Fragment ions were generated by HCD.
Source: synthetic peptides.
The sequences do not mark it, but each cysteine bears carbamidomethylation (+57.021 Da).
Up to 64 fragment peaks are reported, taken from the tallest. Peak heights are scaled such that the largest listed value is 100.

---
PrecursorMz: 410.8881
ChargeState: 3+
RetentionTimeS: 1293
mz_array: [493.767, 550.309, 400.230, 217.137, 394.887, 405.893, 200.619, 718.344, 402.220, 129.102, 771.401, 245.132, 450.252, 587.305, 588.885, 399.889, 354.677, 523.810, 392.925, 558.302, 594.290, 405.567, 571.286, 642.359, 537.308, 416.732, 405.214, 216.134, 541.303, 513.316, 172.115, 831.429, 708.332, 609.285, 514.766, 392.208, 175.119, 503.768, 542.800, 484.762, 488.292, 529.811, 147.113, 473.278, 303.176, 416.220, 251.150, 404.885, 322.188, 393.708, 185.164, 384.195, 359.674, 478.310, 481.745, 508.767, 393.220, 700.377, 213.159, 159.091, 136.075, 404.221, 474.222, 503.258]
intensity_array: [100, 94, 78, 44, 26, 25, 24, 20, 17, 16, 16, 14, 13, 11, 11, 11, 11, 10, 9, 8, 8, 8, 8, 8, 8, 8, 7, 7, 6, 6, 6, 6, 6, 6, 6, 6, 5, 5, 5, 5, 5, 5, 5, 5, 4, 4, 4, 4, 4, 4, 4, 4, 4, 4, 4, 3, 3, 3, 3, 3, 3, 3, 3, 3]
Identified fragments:
175.119 → y1
200.619 → y3(2+)
216.134 → int(SK)
217.137 → a2
245.132 → b2
303.176 → y2
359.674 → b6(2+)
400.230 → y3
404.885 → precursor-H2O(3+)
405.214 → precursor-NH3(3+)
416.220 → b7(2+)
450.252 → y7(2+)
474.222 → int(SKEE)
484.762 → y8-H2O(2+)
493.767 → y8(2+)
513.316 → y4
541.303 → y9-H2O(2+)
550.309 → y9(2+)
571.286 → b5-H2O
642.359 → y5
718.344 → b6
771.401 → y6
831.429 → b7
Possible peptides:
1. MLSKEELPQR, 0.99
Elemental formula: C52H91N15O17S
Mass error: -1.1 ppm
Matched intensity: 62%
Precursor neutral mass: 1229.642 Da
Order taken from the database: none